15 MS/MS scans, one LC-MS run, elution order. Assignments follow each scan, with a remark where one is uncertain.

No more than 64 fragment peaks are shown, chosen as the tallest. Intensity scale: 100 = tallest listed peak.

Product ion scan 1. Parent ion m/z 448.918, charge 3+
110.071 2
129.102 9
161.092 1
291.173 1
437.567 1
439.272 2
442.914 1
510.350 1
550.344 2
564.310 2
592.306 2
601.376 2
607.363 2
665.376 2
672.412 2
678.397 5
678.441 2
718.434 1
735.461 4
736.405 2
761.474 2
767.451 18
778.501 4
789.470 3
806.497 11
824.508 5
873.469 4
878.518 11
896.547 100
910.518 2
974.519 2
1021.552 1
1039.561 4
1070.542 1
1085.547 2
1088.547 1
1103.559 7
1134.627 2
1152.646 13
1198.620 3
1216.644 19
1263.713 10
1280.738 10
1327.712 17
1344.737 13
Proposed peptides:
- KLETHASM(+15.99)RKK (0.90)
Bonds covered: 8 of 10
Organism: Homo sapiens
Peak labels: 1216.64 y10 | 1152.65 y10-CH4SO | 1344.74 precursor | 129.10 y1-H2O | 1103.56 y9 | 1039.56 y9-CH4SO | 873.47 y7 | 1198.62 b10 | 974.52 y8 | 672.41 y6-CH4SO | 601.38 y5-CH4SO | 1134.63 b10-CH4SO | 910.52 y8-CH4SO | 736.41 y6 | 110.07 imm(H) | 665.38 y5 | 1085.55 y9-H2O | 592.31 b5-NH3 | 1070.54 b9 | 442.91 precursor-H2O+++
Likely co-fragmented peptide: KPRKPAGAA (2+, m/z 448.28): 161.09 y2 | 510.35 b4 | 678.44 b6 | 735.46 b7 | 767.45 y8 | 806.50 b8

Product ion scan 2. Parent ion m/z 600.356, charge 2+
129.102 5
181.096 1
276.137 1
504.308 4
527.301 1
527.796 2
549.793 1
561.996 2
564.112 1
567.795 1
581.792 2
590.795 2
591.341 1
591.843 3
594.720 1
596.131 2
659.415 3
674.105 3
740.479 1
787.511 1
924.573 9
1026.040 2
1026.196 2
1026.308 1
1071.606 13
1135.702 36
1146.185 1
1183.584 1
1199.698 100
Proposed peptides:
- KM(+15.99)HKSGVLRK (0.99)
Bonds covered: 5 of 9
Organism: Homo sapiens
Peak labels: 1199.70 precursor | 1071.61 y9 | 924.57 y8 | 129.10 y1-H2O | 591.84 precursor-NH3++ | 659.42 y6 | 527.80 y9-NH3++ | 787.51 y7 | 527.30 b9++ | 276.14 b2 | 591.34 precursor-H2O++

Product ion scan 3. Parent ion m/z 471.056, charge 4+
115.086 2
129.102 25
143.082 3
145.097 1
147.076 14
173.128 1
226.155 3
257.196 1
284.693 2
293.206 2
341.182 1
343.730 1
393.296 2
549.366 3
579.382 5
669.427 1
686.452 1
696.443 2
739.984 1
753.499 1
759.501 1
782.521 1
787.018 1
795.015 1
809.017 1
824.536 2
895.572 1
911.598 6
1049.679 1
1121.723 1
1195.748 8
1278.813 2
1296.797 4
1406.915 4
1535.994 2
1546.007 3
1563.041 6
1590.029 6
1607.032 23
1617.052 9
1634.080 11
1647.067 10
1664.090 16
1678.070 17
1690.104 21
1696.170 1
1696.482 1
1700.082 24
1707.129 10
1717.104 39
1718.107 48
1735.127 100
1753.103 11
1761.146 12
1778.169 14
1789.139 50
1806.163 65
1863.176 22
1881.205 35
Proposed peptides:
- KSIKKTPKKVKKPATAAG (0.90)
Bonds covered: 8 of 17
Organism: Homo sapiens
Peak labels: 1735.13 b16 | 1806.16 b17 | 1789.14 b17-NH3 | 1718.11 b16-NH3 | 1717.10 b16-H2O | 1881.21 precursor | 1664.09 b15 | 1778.17 a17 | 147.08 y2 | 1753.10 y17 | 1707.13 a16 | 1647.07 b15-NH3 | 1195.75 y12 | 911.60 b8 | 1563.04 b14 | 1296.80 y13 | 1546.01 b14-NH3 | 226.16 PK internal | 143.08 AA internal | 824.54 y16-H2O++ | 293.21 b5++ | 284.69 b5-NH3++ | 115.09 AA-CO internal | 669.43 b6-NH3 | 686.45 b6 | 341.18 PATA internal | 257.20 KK internal | 343.73 b6++

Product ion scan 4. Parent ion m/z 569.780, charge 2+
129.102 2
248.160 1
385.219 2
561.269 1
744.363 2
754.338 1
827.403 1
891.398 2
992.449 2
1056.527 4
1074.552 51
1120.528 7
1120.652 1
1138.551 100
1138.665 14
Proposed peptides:
- RLDTGNSM(+15.99)TK (0.90)
Bonds covered: 4 of 9
Organism: Homo sapiens
Peak labels: 1138.55 precursor | 129.10 y1-H2O | 891.40 b8 | 385.22 b3 | 744.36 b7 | 992.45 b9 | 754.34 y7 | 561.27 precursor-NH3++ | 248.16 y2 | 827.40 b8-CH4SO

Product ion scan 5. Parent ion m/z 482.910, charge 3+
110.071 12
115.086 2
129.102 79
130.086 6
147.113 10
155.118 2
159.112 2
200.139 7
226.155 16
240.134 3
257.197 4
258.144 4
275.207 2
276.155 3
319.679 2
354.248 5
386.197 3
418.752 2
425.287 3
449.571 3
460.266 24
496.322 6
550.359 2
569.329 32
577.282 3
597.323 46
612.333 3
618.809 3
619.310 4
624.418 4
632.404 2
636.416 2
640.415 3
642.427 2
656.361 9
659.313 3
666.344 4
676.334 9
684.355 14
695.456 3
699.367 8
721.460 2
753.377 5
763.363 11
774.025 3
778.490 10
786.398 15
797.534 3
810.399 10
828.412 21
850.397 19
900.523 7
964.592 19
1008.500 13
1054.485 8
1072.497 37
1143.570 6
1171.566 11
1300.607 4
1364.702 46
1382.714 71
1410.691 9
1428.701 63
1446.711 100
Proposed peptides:
- RVFGHSSGPM(+15.99)VEK (0.99)
Bonds covered: 8 of 12
Organism: Homo sapiens
Peak labels: 1446.71 precursor | 129.10 y1-H2O | 597.32 b5 | 1072.50 b10 | 569.33 a5 | 460.27 b4 | 828.41 b8 | 850.40 y8 | 786.40 y8-CH4SO | 684.36 b6 | 1008.50 b10-CH4SO | 110.07 imm(H) | 763.36 y7 | 1171.57 b11 | 810.40 b8-H2O | 147.11 y1 | 676.33 y6 | 656.36 a6 | 1054.49 b10-H2O | 699.37 y7-CH4SO | 130.09 y1-NH3 | 1143.57 a11 | 753.38 b7-H2O | 619.31 y5 | 1300.61 b12 | 666.34 b6-H2O | 258.14 y2-H2O | 276.16 y2 | 386.20 b7++ | 577.28 b11-H2O++ | 612.33 y6-CH4SO

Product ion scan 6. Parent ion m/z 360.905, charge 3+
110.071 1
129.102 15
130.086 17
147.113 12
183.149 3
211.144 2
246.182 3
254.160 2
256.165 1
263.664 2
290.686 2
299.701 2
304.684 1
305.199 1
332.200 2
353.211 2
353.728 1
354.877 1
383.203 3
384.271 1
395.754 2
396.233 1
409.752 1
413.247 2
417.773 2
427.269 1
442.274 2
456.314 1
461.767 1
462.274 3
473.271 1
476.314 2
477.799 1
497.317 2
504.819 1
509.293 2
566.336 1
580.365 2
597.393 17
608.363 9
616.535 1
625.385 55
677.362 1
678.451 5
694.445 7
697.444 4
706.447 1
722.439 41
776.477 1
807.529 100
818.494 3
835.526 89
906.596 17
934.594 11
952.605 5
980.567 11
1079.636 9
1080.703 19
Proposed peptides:
- RVRGGVPLVK (0.99)
Bonds covered: 5 of 9
Peak labels: 807.53 a8 | 835.53 b8 | 625.39 b6 | 722.44 b7 | 1080.70 precursor | 130.09 y1-NH3 | 597.39 a6 | 906.60 a9 | 129.10 y1-H2O | 147.11 y1 | 934.59 b9 | 608.36 b6-NH3 | 694.45 a7 | 246.18 y2 | 818.49 b8-NH3 | 183.15 PL-CO internal | 263.66 b5++ | 211.14 PL internal | 509.29 b5-NH3 | 353.21 b7-NH3++ | 456.31 y4 | 409.75 b8-NH3++ | 304.68 b6-NH3++

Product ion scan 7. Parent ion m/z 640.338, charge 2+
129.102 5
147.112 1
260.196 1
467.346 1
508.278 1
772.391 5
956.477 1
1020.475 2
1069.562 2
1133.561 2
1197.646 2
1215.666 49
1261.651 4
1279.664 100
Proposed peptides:
- RTLTGQDTM(+15.99)LK (0.90)
Bonds covered: 3 of 10
Organism: Homo sapiens
Peak labels: 1279.66 precursor | 129.10 y1-H2O | 772.39 b7 | 1020.48 b9 | 1133.56 b10 | 1069.56 b10-CH4SO | 508.28 y4 | 147.11 y1 | 956.48 b9-CH4SO | 260.20 y2

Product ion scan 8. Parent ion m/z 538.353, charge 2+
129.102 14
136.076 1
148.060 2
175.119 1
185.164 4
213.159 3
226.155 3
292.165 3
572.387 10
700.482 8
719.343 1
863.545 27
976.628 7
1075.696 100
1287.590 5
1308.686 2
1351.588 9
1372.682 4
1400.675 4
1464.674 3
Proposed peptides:
- VLYKGVLKR (0.99)
Bonds covered: 5 of 8
Organism: Homo sapiens
Peak labels: 1075.70 precursor | 863.55 y7 | 572.39 y5 | 700.48 y6 | 976.63 y8 | 185.16 a2 | 213.16 b2 | 136.08 imm(Y) | 175.12 y1

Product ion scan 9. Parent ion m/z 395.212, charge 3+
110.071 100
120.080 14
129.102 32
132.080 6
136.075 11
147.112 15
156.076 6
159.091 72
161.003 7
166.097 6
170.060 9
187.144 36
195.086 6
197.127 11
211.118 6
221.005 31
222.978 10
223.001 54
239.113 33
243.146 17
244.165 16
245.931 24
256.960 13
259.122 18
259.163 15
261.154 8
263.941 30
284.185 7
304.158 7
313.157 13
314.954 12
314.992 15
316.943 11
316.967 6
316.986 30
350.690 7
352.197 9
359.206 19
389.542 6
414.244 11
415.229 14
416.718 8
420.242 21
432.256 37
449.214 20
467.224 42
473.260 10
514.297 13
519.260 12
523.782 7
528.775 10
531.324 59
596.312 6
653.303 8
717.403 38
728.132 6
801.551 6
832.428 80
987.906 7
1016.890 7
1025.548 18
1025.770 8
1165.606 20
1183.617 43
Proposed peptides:
- HTIDWVREK (0.99)
Bonds covered: 7 of 8
Organism: Homo sapiens
Peak labels: 110.07 imm(H) | 832.43 y6 | 159.09 imm(W) | 531.32 y4 | 1183.62 precursor | 467.22 b4 | 717.40 y5 | 432.26 y3 | 239.11 b2 | 129.10 y1-H2O | 449.21 b4-H2O | 359.21 y5++ | 147.11 y1 | 415.23 y3-NH3 | 514.30 y4-NH3 | 519.26 b8++ | 414.24 y3-H2O | 473.26 y7++ | 352.20 b3 | 653.30 b5 | 416.72 y6++ | 523.78 y8++ | 350.69 y5-NH3++ | 211.12 a2

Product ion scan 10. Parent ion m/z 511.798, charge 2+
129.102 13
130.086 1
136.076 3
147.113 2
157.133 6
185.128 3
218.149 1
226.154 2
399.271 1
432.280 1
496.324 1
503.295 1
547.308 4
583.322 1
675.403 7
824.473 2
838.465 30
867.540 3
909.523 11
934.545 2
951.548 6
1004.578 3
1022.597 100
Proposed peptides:
- ALYKDLTAK (0.99)
Bonds covered: 7 of 8
Organism: Homo sapiens
Peak labels: 838.47 y7 | 129.10 y1-H2O | 675.40 y6 | 951.55 y8 | 157.13 a2 | 547.31 y5 | 185.13 b2 | 136.08 imm(Y) | 147.11 y1 | 432.28 y4 | 130.09 y1-NH3 | 218.15 y2

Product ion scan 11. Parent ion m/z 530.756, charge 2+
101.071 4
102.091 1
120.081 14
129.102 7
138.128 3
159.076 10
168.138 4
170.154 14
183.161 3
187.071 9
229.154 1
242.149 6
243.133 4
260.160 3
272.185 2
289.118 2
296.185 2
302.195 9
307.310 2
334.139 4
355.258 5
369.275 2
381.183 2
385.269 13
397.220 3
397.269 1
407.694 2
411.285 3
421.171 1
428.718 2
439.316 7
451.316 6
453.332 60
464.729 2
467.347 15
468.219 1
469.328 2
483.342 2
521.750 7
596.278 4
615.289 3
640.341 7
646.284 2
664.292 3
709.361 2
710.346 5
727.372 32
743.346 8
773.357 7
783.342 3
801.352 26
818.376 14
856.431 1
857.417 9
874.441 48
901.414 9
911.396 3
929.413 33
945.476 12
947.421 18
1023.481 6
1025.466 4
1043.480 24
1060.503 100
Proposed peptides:
- DAFSKDHQL (0.99)
Bonds covered: 7 of 8
Organism: Homo sapiens
Peak labels: 1060.50 precursor | 874.44 y7 | 929.41 b8 | 727.37 y6 | 801.35 b7 | 120.08 imm(F) | 945.48 y8 | 159.08 a2 | 901.41 a8 | 857.42 y7-NH3 | 187.07 b2 | 773.36 a7 | 521.75 precursor-H2O++ | 640.34 y5 | 242.15 y2-H2O | 710.35 y6-NH3 | 243.13 y2-NH3 | 334.14 b3 | 101.07 imm(Q) | 260.16 y2 | 911.40 b8-H2O | 397.22 y3 | 664.29 b6 | 783.34 b7-H2O | 709.36 y6-H2O | 646.28 b6-H2O | 464.73 y8-NH3++ | 428.72 y7-H2O++ | 468.22 SKDH internal | 421.17 b4 | 856.43 y7-H2O

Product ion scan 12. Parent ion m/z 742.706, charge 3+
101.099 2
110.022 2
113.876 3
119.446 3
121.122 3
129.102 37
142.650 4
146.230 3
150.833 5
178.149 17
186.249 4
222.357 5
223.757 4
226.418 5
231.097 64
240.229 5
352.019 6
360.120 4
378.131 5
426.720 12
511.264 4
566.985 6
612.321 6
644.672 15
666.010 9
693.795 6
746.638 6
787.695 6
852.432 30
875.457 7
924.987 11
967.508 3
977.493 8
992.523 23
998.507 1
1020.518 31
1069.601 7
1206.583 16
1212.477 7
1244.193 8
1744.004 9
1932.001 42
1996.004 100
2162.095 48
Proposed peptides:
- SSGNAKIGHPAPNFKATAVM(+15.99)PD (0.60)
Peak labels: 1996.00 b20 | 231.10 y2 | 1932.00 b20-CH4SO | 1020.52 b11 | 852.43 b9 | 992.52 a11 | 1206.58 y11 | 426.72 b9++ | 924.99 b19++ | 875.46 b18++ | 378.13 y3 | 360.12 y3-H2O | 998.51 b20++

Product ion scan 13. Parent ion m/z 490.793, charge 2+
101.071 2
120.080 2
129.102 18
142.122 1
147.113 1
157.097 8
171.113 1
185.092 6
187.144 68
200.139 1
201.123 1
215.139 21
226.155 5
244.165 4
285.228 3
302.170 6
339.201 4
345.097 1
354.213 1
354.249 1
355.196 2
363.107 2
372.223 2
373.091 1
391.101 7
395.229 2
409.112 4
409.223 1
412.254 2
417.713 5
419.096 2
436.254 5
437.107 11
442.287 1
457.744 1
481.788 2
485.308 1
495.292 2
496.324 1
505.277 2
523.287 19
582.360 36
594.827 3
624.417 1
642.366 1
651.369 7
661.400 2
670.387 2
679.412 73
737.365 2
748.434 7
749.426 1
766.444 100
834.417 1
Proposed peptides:
- TISPPLQPK (0.99)
Bonds covered: 7 of 8
Organism: Homo sapiens
Peak labels: 766.44 y7 | 679.41 y6 | 187.14 a2 | 582.36 y5 | 215.14 b2 | 129.10 y1-H2O | 157.10 SP-CO internal | 748.43 y7-H2O | 185.09 SP internal | 302.17 b3 | 436.25 PPLQ internal | 226.16 y2-H2O | 244.17 y2 | 339.20 PLQ internal | 101.07 imm(Q) | 481.79 precursor-H2O++ | 395.23 ISPP internal | 355.20 y3-NH3 | 372.22 y3 | 201.12 IS internal | 147.11 y1 | 354.21 y3-H2O | 485.31 y4

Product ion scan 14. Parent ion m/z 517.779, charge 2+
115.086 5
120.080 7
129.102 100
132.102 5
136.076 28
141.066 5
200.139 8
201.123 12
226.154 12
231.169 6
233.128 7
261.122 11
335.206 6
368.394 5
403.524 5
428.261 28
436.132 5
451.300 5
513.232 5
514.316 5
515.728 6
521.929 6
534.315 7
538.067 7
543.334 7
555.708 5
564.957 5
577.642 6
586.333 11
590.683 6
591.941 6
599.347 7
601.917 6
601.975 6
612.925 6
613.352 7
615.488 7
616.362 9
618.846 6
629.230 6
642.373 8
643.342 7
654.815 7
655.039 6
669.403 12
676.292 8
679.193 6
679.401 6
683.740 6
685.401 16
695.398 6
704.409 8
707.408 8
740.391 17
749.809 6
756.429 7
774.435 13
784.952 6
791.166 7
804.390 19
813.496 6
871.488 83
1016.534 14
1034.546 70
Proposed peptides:
- YPSAQEKVL (0.98)
Bonds covered: 6 of 8
Organism: Homo sapiens
Peak labels: 871.49 y8 | 1034.55 precursor | 136.08 imm(Y) | 804.39 b7 | 774.44 y7 | 261.12 b2 | 616.36 y5 | 676.29 b6 | 756.43 y7-H2O | 233.13 a2 | 231.17 y2 | 132.10 y1 | 513.23 PSAQE internal

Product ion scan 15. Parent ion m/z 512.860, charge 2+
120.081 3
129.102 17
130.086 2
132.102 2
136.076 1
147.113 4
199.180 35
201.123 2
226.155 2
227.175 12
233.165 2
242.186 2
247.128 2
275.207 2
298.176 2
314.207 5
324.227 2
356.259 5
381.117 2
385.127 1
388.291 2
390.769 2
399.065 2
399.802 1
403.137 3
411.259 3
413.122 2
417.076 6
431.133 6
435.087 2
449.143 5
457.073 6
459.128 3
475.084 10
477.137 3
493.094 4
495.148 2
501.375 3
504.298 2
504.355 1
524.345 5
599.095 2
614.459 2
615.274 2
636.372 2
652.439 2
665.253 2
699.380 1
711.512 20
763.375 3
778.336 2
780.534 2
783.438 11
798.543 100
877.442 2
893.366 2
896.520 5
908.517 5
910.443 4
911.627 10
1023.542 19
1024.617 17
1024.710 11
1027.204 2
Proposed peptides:
- LISPIILKK (0.99)
Bonds covered: 8 of 8
Organism: Homo sapiens
Peak labels: 798.54 y7 | 199.18 a2 | 711.51 y6 | 129.10 y1-H2O | 227.18 b2 | 1024.71 precursor | 911.63 y8 | 314.21 b3 | 524.35 b5 | 356.26 y6++ | 147.11 y1 | 501.38 y4 | 411.26 b4 | 388.29 y3 | 201.12 IS internal | 614.46 y5 | 242.19 LK internal | 130.09 y1-NH3 | 390.77 y7-H2O++ | 780.53 y7-H2O | 275.21 y2 | 298.18 ISP internal | 324.23 PII internal

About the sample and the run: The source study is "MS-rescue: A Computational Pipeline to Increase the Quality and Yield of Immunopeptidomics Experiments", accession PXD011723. The biological material was derived from Homo sapiens. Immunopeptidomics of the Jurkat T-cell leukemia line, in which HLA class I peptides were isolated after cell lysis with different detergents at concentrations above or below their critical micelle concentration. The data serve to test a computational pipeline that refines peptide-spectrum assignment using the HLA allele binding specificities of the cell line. Detergent lysis, W6/32 anti-HLA class I immunoprecipitation, acid elution, reversed-phase prefractionation pooled into two fractions (odd/even), nano-UPLC-MS/MS on Orbitrap Fusion Lumos, unspecific cleavage, label-free. No protease step here; the peptides were measured undigested. The mass spectrometer was Orbitrap Fusion Lumos.